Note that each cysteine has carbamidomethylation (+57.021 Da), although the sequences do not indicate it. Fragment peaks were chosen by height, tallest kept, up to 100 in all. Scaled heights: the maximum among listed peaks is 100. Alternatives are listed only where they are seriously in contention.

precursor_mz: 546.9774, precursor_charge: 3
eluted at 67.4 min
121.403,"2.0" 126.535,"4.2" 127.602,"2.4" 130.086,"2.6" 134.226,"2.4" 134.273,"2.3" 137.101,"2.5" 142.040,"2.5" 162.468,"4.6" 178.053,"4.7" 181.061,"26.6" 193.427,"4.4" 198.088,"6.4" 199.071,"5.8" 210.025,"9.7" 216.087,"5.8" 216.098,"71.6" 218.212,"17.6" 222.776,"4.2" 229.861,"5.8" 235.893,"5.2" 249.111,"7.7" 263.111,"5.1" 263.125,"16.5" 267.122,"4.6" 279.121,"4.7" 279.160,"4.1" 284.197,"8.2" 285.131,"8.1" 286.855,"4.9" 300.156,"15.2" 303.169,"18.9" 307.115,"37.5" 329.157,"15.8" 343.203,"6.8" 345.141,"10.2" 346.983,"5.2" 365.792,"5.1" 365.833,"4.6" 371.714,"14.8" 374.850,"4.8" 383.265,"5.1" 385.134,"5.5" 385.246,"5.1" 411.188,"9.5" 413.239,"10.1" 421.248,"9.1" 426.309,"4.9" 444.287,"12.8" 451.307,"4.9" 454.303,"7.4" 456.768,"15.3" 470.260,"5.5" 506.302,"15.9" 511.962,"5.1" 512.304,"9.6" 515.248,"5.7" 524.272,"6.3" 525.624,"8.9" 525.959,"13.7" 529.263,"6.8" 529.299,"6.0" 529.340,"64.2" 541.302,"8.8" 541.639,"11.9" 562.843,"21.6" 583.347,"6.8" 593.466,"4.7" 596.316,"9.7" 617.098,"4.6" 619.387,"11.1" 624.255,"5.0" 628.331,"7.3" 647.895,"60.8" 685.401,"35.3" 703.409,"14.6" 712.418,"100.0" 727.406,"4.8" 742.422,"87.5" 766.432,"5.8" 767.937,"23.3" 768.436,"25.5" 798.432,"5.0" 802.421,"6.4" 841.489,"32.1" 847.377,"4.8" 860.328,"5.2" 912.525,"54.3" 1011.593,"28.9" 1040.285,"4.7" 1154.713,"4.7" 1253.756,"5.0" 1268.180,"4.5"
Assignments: 130.086 y1-NH3 | 198.088 b2-H2O | 199.071 b2-NH3 | 216.098 b2 | 284.197 int. GLI | 300.156 int. EGL | 343.203 y6^2+ | 345.141 b3 | 371.714 y7^2+ | 383.265 int. GLIV | 385.134 b4-NH3 | 413.239 int. EGLI | 421.248 y8^2+ | 456.768 y9^2+ | 506.302 y10^2+ | 515.248 b5 | 541.302 prec-NH3^3+ | 541.639 prec-NH3^3+ 13C | 562.843 y11^2+ | 619.387 y12^2+ | 628.331 b6 | 647.895 y13^2+ | 685.401 y6 | 703.409 y14-H2O^2+ | 712.418 y14^2+ | 727.406 b7 | 742.422 y7 | 767.937 y15-NH3^2+ | 768.436 y15-NH3^2+ 13C | 798.432 b8 | 841.489 y8 | 912.525 y9 | 1011.593 y10
Sequence: SQEGLIVAVGPGRLDK (high, 99%)
Modifications: none; Elemental formula: C71H123N21O23; Theoretical neutral mass: 1637.9101 Da; Bonds covered: 9 of 15; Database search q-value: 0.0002; Protein: Co-chaperonin GroES (groES, A0A916KN43); Residues: 37-52; Residues whose order the peaks leave open: S1-Q2, P11-K16

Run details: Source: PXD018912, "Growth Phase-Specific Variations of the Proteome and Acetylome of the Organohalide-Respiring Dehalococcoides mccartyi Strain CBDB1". Organism of origin: Dehalococcoides mccartyi CBDB1. Sample conditions: strain: CBDB1; material: cells; medium: carbonate-buffered synthetic medium with acetate, hydrogen and 1,2,3-trichlorobenzene. Peptides were produced with trypsin as the protease.